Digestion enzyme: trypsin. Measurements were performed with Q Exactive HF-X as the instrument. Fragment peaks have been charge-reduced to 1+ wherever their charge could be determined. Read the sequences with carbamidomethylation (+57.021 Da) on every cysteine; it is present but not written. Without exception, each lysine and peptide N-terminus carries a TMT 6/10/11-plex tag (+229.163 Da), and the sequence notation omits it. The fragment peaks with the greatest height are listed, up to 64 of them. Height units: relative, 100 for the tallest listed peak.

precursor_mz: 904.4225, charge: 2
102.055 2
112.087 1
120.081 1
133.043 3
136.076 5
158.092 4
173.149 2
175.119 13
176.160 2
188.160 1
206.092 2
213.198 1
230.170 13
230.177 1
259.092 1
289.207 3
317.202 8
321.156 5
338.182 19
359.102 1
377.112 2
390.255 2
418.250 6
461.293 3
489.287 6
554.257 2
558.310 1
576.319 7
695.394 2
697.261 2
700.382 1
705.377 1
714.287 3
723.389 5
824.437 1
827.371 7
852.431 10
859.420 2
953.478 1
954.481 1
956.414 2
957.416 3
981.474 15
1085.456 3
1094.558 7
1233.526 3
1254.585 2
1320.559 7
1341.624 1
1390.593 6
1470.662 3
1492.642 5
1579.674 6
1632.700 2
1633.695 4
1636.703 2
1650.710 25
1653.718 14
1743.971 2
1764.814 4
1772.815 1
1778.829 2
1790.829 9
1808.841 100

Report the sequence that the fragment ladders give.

The precursor at m/z 904.4225 with charge 2+ has a neutral mass of 1806.830 Da.

y-ion series, C-terminus onward, starting at 19.018 (water plus a proton):
y1 175.119: +156.101 = R
y2 338.182: +163.063 = Y
y4 554.257: +216.075 = maybe D + T, or E + S; order not shown
y5 714.287: +160.030 = C(+57.02)
y6 827.371: +113.084 = L/I
y7 956.414: +129.043 = E
y8 1085.456: +129.042 = E
y? 1390.593: +305.137 = residues not identified by this step
Going from the last y ion to the whole peptide (MH+): 417.24 = maybe G + M, or S + T, after taking off the terminal +229.16; order not shown

Stepping through the b ions from the N-terminus, beginning from a proton (1.007):
b1 317.202: +316.195 = S with the terminal +229.16
b2 418.250: +101.048 = T
b3 489.287: +71.037 = A
b4 576.319: +87.032 = S
b5 723.389: +147.070 = F
b6 852.431: +129.042 = E
b7 981.474: +129.043 = E
b8 1094.558: +113.084 = L/I
b9 1254.585: +160.027 = C(+57.02)
b10 1341.624: +87.039 = S
b11 1470.662: +129.038 = E
Last b -> MH+ - H2O (whole peptide): 319.17 = maybe R + Y; order not shown

The match is STASFEELCSEYR (calculated mass 1806.830 Da). Caveat: nothing in these steps tells L from I.

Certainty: very strong, 99%
Fragment annotation:
mz,ion
102.055,imm E
112.087,imm R-NH3
120.081,imm F
133.043,imm C(cam)
136.076,imm Y
158.092,y1-NH3
175.119,y1
230.170,tag ion
259.092,internal EE
289.207,a1
317.202,b1
321.156,y2-NH3
338.182,y2
359.102,internal CSE-H2O
377.112,internal CSE
390.255,a2
418.250,b2
461.293,a3
489.287,b3
554.257,y4
558.310,b4-H2O
576.319,b4
695.394,a5
697.261,y5-NH3
705.377,b5-H2O
714.287,y5
723.389,b5
824.437,a6
827.371,y6
852.431,b6
953.478,a7
954.481,a7 13C
956.414,y7
981.474,b7
1085.456,y8
1094.558,b8
1254.585,b9
1341.624,b10
1390.593,y11
1470.662,b11